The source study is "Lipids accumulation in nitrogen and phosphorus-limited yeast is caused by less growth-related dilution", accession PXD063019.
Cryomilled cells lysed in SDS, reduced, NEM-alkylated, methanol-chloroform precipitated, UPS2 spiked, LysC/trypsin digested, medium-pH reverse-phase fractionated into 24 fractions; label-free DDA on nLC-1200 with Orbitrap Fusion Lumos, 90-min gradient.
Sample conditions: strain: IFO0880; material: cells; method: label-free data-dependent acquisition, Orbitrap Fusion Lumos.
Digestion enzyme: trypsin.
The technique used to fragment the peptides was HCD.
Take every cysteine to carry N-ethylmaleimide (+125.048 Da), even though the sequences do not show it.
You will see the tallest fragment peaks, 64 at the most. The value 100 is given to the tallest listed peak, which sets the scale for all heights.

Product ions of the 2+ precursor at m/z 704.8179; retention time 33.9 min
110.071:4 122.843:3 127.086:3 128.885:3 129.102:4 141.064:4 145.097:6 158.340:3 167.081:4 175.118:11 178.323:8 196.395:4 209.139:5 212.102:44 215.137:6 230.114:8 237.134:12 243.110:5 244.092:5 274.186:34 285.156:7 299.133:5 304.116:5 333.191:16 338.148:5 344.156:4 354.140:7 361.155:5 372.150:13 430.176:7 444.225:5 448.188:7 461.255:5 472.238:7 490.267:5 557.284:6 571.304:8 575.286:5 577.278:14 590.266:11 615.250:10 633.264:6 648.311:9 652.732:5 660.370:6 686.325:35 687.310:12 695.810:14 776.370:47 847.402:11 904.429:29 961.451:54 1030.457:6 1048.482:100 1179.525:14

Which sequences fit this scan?
GTAMSGGAAGAGMDVR [very high, 99%]

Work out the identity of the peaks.
1048.482 is y12 | 961.451 is y11 | 776.370 is y8 | 212.102 is b3-18 | 274.186 is y2 | 904.429 is y10 | 1179.525 is y13 | 577.278 is y5 | 695.810 is precursor-18^2+ | 847.402 is y9 | 590.266 is y13^2+ | 175.118 is y1 | 615.250 is b8-18 | 648.311 is y6 | 230.114 is b3 | 448.188 is b5 | 430.176 is b5-18 | 633.264 is b8 | 361.155 is b4 | 141.064 is b2-18

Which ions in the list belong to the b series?
b3, b4, b5 and b8.